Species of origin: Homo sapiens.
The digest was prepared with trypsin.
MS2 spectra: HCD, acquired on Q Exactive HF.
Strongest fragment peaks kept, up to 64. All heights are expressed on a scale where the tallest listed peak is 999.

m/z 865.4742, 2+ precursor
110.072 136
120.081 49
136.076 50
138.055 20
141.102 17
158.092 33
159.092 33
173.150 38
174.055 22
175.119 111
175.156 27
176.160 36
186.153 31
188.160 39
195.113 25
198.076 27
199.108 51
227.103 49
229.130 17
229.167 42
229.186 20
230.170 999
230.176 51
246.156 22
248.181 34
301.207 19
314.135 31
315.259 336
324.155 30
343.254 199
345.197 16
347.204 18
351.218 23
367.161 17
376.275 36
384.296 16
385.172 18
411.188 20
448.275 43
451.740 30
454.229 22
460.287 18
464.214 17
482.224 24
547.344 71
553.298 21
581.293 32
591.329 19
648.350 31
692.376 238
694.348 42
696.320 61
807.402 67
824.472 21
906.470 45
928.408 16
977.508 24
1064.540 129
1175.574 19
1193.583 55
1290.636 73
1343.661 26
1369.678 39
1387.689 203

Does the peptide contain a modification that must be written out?
Yes. Present: a TMT 6/10/11-plex tag on the N-terminus.

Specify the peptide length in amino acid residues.
Number of residues: 14.

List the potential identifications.
[TMT6plex]-IPPESAVDTMLTAR (high)

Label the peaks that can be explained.
* 158.092 = y1-NH3
* 175.119 = y1
* 195.113 = int PP
* 199.108 = int PE-CO
* 227.103 = int PE
* 229.130 = y2-NH3
* 230.170 = whole tag
* 246.156 = y2
* 314.135 = int PES
* 315.259 = a1
* 324.155 = int PPE
* 343.254 = b1
* 347.204 = y3
* 385.172 = int PESA
* 411.188 = int PPES
* 460.287 = y4
* 482.224 = int PPESA
* 581.293 = int PPESAV
* 591.329 = y5
* 692.376 = y6
* 694.348 = y13^2
* 807.402 = y7
* 824.472 = b6
* 906.470 = y8
* 977.508 = y9
* 1064.540 = y10
* 1175.574 = y11-H2O
* 1193.583 = y11
* 1290.636 = y12
* 1369.678 = y13-H2O
* 1387.689 = y13

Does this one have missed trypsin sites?
No site was missed.